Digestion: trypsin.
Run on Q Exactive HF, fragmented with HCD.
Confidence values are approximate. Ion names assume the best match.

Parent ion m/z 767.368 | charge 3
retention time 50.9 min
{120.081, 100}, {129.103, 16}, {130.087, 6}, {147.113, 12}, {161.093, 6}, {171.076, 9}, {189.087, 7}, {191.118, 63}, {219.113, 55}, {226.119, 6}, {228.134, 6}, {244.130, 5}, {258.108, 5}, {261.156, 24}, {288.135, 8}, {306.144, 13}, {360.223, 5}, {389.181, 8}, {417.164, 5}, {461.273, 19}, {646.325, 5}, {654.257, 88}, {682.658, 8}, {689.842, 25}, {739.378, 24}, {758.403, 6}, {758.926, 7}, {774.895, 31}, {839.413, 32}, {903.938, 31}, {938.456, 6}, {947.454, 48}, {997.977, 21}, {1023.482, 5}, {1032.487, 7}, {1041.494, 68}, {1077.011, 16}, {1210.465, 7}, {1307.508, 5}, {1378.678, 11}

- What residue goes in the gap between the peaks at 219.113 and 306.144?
  Between the peaks lies a gap of 87.031, matching serine (S), for which the residue mass is 87.032.

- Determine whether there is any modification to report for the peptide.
  No, none.

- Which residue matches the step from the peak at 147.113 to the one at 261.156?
  The distance between the peaks is 114.043, which fits the residue mass of asparagine (N), 114.043.

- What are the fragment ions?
  147.11 = y1, 261.16 = y2, 360.22 = y3, 461.27 = y4, 646.33 = y11(2+), 1378.68 = y12, 689.84 = y12(2+), 739.38 = y13(2+), 774.90 = y14(2+), 839.41 = y15(2+), 903.94 = y16(2+), 947.45 = y17(2+), 997.98 = y18(2+), 1041.49 = y19(2+), 1077.01 = y20(2+), 219.11 = b2, 306.14 = b3, 129.10 = y1-18, 130.09 = y1-17, 244.13 = y2-17, 938.46 = y17-18(2+), 1032.49 = y19-18(2+), 288.14 = b3-18, 389.18 = b4-18, 191.12 = a2, 161.09 = internal-ST-28, 171.08 = internal-ST-18, 189.09 = internal-ST, 417.16 = internal-SEEA, 120.08 = imm(F)

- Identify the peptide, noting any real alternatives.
  FASTSEEAVSAQTRMQDTVNK
Probability correct: 99%

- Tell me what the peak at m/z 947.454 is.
  Identity of m/z 947.454: y17(2+) - the last 17 residues (SEEAVSAQTRMQDTVNK), charge 2+.

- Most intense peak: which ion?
  Ion imm(F) is the peak at m/z 120.081: the immonium ion of phenylalanine.

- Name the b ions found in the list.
  b2 and b3.

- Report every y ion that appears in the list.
  y1, y2, y3, y4, y11, y12, y13, y14, y15, y16, y17, y18, y19 and y20.